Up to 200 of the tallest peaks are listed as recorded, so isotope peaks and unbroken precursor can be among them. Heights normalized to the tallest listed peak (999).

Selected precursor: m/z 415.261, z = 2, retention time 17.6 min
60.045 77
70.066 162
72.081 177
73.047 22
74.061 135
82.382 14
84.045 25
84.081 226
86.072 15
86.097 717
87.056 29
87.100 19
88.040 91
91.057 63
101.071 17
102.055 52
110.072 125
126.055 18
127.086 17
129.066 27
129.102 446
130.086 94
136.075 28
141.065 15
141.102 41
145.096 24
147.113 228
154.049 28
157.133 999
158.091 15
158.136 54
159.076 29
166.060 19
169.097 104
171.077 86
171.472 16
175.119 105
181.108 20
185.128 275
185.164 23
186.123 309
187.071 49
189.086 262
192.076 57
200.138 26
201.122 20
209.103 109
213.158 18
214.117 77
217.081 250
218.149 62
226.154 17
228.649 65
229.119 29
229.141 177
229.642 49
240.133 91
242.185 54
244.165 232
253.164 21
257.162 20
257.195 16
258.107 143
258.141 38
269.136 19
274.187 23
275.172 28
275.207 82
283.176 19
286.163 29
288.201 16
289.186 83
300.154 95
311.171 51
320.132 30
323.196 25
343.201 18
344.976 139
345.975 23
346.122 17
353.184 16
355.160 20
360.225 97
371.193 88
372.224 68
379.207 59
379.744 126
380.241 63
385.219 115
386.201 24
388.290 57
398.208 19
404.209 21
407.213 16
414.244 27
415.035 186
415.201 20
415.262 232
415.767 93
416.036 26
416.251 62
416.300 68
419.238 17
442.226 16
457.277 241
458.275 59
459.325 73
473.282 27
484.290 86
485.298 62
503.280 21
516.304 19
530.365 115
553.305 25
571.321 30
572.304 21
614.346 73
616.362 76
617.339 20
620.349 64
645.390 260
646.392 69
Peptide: ALDAALKK
Estimated probability: 99%
Molecular formula: C37H68N10O11 | Monoisotopic mass: 828.5069 Da | Matched intensity: 45% | Backbone bonds with an ion: 7 of 7 | Taxon: Nasonia vitripennis | Measured neutral mass: 828.507 Da | Residues whose order the peaks leave open: none
What each peak is: 147.113 -> y1; 275.207 -> y2; 388.290 -> y3; 459.325 -> y4; 530.365 -> y5; 645.390 -> y6; 323.196 -> y6²⁺; 379.744 -> y7²⁺; 185.128 -> b2; 300.154 -> b3; 371.193 -> b4; 442.226 -> b5; 129.102 -> y1-H2O; 130.086 -> y1-NH3; 257.195 -> y2-H2O; 353.184 -> b4-H2O; 157.133 -> a2; 415.262 -> precursor²⁺; 258.107 -> DAA internal; 84.081 -> K-NH3 immonium; 86.097 -> L/I immonium; 88.040 -> D immonium; 87.100 -> L/I immonium isotope; 158.136 -> a2 isotope; 415.767 -> precursor²⁺ isotope; 646.392 -> y6 isotope

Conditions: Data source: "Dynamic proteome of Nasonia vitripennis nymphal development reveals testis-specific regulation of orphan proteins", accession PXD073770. The sample under study is from Nasonia vitripennis. The proteins had been digested by trypsin. The measurements were made on Q Exactive HF.